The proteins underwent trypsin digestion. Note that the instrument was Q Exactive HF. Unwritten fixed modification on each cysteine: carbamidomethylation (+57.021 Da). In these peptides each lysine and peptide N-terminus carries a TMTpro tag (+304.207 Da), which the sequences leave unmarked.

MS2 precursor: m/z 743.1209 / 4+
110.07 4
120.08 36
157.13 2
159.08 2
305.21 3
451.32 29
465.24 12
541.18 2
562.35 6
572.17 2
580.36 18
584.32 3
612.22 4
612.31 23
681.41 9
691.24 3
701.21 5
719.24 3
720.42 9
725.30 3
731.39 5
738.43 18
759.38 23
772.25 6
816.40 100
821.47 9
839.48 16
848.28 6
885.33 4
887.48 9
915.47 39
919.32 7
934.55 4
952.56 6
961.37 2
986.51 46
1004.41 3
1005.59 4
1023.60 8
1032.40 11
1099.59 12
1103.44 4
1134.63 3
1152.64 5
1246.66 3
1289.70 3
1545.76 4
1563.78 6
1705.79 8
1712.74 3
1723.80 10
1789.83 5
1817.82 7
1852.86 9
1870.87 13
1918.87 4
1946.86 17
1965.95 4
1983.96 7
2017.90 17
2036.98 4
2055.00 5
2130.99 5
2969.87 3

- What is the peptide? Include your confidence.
  #1 CFFGVALFCGCGHEALTGTEK, probability 0.99

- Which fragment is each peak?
  b4 = 816.40; b6 = 986.51; b5 = 915.47; imm(F) = 120.08; y1 = 451.32; b2 = 612.31; b3 = 759.38; y2 = 580.36; y4 = 738.43; b15 = 2017.90; b14 = 1946.86; y5 = 839.48; y14 = 1870.87; b1 = 465.24; b7 = 1099.59; y13 = 1723.80; a5 = 887.48; y14-H2O = 1852.86; y4-H2O = 720.42; y5-H2O = 821.47; y3 = 681.41; y13-H2O = 1705.79; y7 = 1023.60; y15 = 1983.96; b13 = 1817.82; y2-H2O = 562.35; y12 = 1563.78; y6 = 952.56; y16 = 2055.00; b16 = 2130.99; y8 = 1152.64; a3 = 731.39; a13 = 1789.83; y7-H2O = 1005.59; y12-H2O = 1545.76; imm(H) = 110.07; y16-H2O = 2036.98; y15-H2O = 1965.95; a14 = 1918.87; y6-H2O = 934.55; tag ion = 305.21; b8 = 1246.66; y9 = 1289.70; y8-H2O = 1134.63; a2 = 584.32; internal TG = 159.08

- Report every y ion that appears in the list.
  y1, y2, y3, y4, y5, y6, y7, y8, y9, y12, y13, y14, y15 and y16.

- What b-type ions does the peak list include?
  b1, b2, b3, b4, b5, b6, b7, b8, b13, b14, b15 and b16.

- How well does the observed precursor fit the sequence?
  The computed m/z is 743.1205; the error is therefore +0.5 ppm.